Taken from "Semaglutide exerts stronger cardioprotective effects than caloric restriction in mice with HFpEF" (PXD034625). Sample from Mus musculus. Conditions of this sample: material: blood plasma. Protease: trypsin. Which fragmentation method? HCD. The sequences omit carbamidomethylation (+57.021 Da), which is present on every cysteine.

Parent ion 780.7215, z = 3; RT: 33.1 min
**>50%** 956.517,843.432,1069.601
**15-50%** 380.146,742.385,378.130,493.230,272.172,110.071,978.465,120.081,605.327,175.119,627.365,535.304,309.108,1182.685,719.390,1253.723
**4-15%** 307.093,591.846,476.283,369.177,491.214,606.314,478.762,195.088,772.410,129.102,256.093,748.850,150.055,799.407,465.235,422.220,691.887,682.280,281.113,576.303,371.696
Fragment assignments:
175.12	y1
978.47	y8
120.08	F immonium
Peptide call: KLISVDTEQSNFYLQNGP(+15.99)DR
Posterior probability: 25%
Lower-ranked matches: APSCKPLKEEDEGTVDKSPPR (prob. 5%)
The fragments do not clearly separate these candidates.